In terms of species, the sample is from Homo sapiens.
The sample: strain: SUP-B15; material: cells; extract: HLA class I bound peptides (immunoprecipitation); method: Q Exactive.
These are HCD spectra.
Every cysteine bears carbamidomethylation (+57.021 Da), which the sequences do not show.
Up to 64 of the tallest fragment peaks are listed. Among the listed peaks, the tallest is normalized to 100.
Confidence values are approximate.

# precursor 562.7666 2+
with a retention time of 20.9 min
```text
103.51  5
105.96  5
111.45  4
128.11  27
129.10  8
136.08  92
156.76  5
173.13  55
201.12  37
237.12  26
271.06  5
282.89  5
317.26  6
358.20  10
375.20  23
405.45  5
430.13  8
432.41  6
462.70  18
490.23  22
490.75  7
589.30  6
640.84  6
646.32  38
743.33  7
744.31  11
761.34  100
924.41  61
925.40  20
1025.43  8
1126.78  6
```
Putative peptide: VTYN(deam)GVDNNK
Estimated confidence: 99%
Mods: deamidation on N4
Molecular formula: C47H73N13O19
Calculated mass: 1123.5146 Da
Explained intensity: 74%
Bond coverage: 6 of 9
Taxon: Homo sapiens
Precursor neutral mass: 1123.519 Da
Residues whose order the peaks leave open: V1-T2, N8-K10
Marked peaks: 129.10 is y1-H2O | 136.08 is immonium Y | 173.13 is a2 | 201.12 is b2 | 375.20 is y3 | 462.70 is y8++ | 490.23 is y4 | 589.30 is y5 | 646.32 is y6 | 743.33 is y7-H2O | 744.31 is y7-NH3 | 761.34 is y7 | 924.41 is y8